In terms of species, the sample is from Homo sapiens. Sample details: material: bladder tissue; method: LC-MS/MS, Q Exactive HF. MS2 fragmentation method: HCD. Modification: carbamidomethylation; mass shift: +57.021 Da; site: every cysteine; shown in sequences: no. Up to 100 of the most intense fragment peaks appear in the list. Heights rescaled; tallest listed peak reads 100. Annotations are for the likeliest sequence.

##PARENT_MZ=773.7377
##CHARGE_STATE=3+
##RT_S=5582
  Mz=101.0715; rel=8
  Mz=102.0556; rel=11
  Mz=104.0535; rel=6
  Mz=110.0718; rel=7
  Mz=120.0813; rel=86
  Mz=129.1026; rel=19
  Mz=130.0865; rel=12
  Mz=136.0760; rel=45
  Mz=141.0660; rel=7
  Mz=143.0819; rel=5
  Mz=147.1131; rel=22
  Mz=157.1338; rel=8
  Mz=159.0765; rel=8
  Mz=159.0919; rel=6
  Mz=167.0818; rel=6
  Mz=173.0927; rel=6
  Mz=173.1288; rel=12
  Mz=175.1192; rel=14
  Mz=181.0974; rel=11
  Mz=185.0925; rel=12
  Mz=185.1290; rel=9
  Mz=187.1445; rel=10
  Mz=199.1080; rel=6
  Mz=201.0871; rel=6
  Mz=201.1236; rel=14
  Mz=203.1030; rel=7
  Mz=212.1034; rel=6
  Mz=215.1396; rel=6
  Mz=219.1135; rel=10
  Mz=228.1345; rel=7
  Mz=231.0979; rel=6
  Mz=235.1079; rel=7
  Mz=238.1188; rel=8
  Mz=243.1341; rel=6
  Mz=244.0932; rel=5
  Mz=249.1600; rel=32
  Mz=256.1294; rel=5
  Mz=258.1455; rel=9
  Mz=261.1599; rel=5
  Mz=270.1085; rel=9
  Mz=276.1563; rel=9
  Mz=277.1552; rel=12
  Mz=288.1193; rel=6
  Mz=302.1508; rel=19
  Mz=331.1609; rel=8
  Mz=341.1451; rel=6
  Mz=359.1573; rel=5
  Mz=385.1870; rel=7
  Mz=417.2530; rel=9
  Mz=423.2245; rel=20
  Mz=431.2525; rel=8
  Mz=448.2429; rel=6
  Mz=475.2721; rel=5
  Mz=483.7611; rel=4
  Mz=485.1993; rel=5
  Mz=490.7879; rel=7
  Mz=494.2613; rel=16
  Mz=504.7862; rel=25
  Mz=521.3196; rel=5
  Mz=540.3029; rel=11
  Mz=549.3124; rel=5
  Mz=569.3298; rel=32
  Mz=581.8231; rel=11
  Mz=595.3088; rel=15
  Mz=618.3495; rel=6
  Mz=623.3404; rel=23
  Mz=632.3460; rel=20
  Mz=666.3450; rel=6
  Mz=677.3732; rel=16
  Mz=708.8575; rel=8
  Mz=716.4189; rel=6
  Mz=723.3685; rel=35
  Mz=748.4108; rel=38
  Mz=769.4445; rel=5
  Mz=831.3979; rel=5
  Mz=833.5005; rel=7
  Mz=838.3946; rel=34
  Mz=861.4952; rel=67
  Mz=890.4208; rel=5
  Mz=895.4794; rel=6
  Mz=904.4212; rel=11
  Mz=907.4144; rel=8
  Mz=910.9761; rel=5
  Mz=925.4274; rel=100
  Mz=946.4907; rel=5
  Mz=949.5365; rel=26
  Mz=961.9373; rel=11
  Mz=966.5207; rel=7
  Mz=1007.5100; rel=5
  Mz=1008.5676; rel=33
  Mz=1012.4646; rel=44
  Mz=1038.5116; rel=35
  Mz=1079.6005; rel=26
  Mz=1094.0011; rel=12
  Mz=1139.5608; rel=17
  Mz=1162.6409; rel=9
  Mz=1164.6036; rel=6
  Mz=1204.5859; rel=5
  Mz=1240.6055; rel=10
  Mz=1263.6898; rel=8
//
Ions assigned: {"y1 +K": 147.1131, "y2 +E": 276.1563, "y3 +F": 423.2245, "y4 +A": 494.2613, "y5 +T": 595.3088, "y6 +A": 666.3450, "y7 +G": 723.3685, "y8 +D": 838.3946, "y9 +S": 925.4274, "y10 +L": 1038.5116, "y11 +T": 1139.5608, "y12 +T": 1240.6055, "b2 +AL": 185.1290, "b5 +VQH": 549.3124, "b7 +GA": 677.3732, "b8 +A": 748.4108, "b9 +I": 861.4952, "b9++": 431.2525, "b10 +F": 1008.5676, "b10++": 504.7862, "b11 +A": 1079.6005, "b11++": 540.3029, "y1-H2O": 129.1026, "y1-NH3": 130.0865, "y2-H2O": 258.1455, "y9-H2O": 907.4144, "b12-H2O": 1162.6409, "b12-H2O++": 581.8231, "b13-H2O": 1263.6898, "b13-H2O++": 632.3460, "a2": 157.1338, "a5": 521.3196, "a9": 833.5005, "internal AA": 143.0819, "internal AT": 173.0927, "internal LS-CO": 173.1288, "internal TT-H2O": 185.0925, "internal TL-CO": 187.1445, "internal LS": 201.1236, "internal TT": 203.1030, "internal TL": 215.1396, "internal FA": 219.1135, "internal VQ": 228.1345, "internal DGA": 244.0932, "internal IF": 261.1599, "imm(Q)": 101.0715, "imm(E)": 102.0556, "imm(H)": 110.0718, "imm(F)": 120.0813}
Assignment: ALVQHGAAIFATTLSDGATAFEK
Probability: 99%
Next best: none in contention
Molecular formula: C104H163N27O33; Calculated monoisotopic mass: 2318.1907 Da; Mass error: +0.3 ppm; Share of listed intensity explained: 63%; Backbone bonds with an ion: 18 of 22; Observed mass: 2318.191 Da; Order not shown by the fragments: A1-L2, V3-H5, G6-A7